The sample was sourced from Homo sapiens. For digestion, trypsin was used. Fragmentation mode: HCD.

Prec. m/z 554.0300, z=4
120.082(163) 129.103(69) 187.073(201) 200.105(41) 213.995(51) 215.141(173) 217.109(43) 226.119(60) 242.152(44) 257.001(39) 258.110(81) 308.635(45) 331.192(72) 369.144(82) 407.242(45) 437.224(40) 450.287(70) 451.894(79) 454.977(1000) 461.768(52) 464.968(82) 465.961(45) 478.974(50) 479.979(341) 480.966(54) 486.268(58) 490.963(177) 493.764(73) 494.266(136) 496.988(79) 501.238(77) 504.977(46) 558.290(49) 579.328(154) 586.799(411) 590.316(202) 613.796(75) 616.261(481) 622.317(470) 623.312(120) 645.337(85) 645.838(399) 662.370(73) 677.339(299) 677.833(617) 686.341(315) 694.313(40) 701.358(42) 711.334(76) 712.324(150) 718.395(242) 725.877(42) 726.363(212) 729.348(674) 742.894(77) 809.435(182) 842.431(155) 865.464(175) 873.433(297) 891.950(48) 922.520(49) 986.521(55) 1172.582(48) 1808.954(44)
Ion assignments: imm F (120.082), y1-H2O+ (129.103), int. GE (187.073), int. QA (200.105), b2-H2O+ (226.119), int. LQ (242.152), int. EQ (258.110), b5++ (308.635), y6++ (437.224), y3+ (450.287), y7-CH4SO++ (461.768), y7++ (493.764), b4+ (501.238), y8++ (558.290), y4+ (579.328), y9++ (586.799), y10-CH4SO++ (590.316), y10-NH3++ (613.796), b5+ (616.261), y10++ (622.317), y5-CH4SO+ (662.370), y11-H2O++ (677.339), y11-NH3++ (677.833), y11++ (686.341), b6-H2O+ (711.334), b6-NH3+ (712.324), y5+ (726.363), b6+ (729.348), y12++ (742.894), y6-CH4SO+ (809.435), b7+ (842.431), y6+ (873.433), y7-CH4SO+ (922.520), y7+ (986.521), y9+ (1172.582)
Top candidate: DKEQDLLQAGELFM[Oxidation]EFRK (fairly high)
Modifications: oxidation on M14
Intensity explained: 61%
Bonds covered: 12 of 17
Order taken from the database: D1-Q4, F16-K18